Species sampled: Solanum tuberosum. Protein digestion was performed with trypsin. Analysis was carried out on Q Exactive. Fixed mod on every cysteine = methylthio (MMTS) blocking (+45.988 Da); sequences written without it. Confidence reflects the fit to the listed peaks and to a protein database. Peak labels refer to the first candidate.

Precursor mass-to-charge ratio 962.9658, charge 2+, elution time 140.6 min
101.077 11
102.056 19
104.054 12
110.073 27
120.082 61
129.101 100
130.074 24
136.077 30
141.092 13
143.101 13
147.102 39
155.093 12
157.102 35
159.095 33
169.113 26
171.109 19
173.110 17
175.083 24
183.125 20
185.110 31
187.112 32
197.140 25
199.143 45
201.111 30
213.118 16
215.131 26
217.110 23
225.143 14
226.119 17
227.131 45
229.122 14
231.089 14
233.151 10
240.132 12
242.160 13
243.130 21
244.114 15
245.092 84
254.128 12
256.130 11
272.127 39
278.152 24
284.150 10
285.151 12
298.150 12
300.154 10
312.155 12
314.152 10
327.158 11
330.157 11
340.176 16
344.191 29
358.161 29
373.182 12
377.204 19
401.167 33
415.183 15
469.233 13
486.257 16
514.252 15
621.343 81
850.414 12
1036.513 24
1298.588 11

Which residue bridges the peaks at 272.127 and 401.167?
The separation is 129.040, consistent with glutamate (E) at residue mass 129.043.

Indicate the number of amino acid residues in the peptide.
The peptide is 17 residues long.

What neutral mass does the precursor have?
Result 1923.917 Da; calc: (m/z − 1.00728) × 2.

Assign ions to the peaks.
102.056 = imm E; 104.054 = imm M; 120.082 = imm F; 129.101 = a2; 272.127 = b3; 278.152 = y2; 358.161 = int. DEI; 401.167 = b4; 486.257 = a5; 514.252 = b5; 621.343 = y5; 850.414 = y7; 1036.513 = y9; 1298.588 = y11

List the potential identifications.
GVDEILCISVNDPFVMK (prob. 99%)

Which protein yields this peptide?
Glutaredoxin-dependent peroxiredoxin (M1A288), residues 70 to 86; number of other genes with the same peptide: 1.